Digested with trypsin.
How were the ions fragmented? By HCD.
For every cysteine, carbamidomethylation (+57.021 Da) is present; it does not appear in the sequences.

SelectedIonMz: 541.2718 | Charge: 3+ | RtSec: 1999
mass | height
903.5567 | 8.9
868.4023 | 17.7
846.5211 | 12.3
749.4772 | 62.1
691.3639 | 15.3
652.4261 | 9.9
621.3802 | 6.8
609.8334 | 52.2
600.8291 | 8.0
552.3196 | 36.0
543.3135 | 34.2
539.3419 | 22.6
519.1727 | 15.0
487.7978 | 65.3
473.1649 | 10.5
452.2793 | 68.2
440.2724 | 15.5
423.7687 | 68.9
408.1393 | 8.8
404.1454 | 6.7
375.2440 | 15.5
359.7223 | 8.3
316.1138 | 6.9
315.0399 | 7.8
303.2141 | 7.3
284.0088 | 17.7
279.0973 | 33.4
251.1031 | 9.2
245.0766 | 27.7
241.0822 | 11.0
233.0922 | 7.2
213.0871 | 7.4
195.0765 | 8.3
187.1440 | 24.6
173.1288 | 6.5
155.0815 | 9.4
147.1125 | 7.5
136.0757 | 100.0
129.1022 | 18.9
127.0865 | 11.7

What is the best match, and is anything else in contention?
(pyro)-QEYDEAGPPIVHRK, 99%

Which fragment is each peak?
int(GP-CO) 127.0865, y1-H2O 129.1022, immonium Y 136.0757, y1 147.1125, int(GP) 155.0815, a2 213.0871, b2 241.0822, int(DE) 245.0766, int(YD-CO) 251.1031, int(YD) 279.0973, y2 303.2141, int(DEA) 316.1138, y6++ 375.2440, b3 404.1454, int(EYD) 408.1393, y7++ 423.7687, y3 440.2724, y8++ 452.2793, y9++ 487.7978, b4 519.1727, y4 539.3419, y10-H2O++ 543.3135, y10++ 552.3196, y11-H2O++ 600.8291, y11++ 609.8334, y5 652.4261, y12++ 691.3639, y6 749.4772, y8 903.5567

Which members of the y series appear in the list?
y1, y2, y3, y4, y5, y6, y7, y8, y9, y10, y11 and y12.

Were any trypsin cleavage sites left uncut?
Missed after R13; count 1.

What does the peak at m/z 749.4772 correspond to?
The peak at m/z 749.4772 comes from y6, that is, the last 6 residues (PIVHRK), charge 1+.